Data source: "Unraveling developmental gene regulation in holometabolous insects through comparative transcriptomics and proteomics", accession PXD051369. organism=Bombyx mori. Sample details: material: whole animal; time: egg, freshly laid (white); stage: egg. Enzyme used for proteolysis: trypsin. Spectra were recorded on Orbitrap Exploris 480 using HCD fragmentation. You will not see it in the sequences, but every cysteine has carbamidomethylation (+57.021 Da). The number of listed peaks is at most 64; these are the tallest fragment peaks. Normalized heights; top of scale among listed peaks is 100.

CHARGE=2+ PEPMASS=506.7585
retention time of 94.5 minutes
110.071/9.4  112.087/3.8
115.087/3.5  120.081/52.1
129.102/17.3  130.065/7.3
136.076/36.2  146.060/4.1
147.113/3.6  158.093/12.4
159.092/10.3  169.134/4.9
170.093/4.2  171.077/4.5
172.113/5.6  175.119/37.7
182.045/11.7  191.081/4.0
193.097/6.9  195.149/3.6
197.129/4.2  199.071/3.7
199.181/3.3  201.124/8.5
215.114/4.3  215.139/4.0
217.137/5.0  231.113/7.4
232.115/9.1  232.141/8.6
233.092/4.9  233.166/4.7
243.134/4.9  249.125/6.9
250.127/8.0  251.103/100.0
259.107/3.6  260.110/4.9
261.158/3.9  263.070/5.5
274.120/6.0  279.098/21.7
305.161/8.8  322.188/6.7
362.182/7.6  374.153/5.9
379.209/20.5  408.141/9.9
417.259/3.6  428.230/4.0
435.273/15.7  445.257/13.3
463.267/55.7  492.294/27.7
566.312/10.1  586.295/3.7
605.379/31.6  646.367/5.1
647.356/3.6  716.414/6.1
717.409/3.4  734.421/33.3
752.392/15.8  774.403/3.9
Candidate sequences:
#1 DYELLFGR - 99%
Modified residues: none; Chemical formula: C47H69N11O14; Monoisotopic mass: 1011.5025 Da; Precursor mass error: -0.1 ppm; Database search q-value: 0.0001; Protein's organism: Bombyx mori; Neutral mass: 1011.502 Da; Residues whose order the peaks leave open: D1-Y2
Annotation:
mz,ion
112.09,Imm-R-17
120.08,Imm-F
136.08,Imm-Y
158.09,y1-17
175.12,y1
215.11,y2-17
215.14,internal EL-28
232.14,y2
233.17,internal LF-28
243.13,internal EL
251.10,a2
261.16,internal LF
279.10,b2
362.18,y3-17
379.21,y3
408.14,b3
492.29,y4
605.38,y5
716.41,y6-18
734.42,y6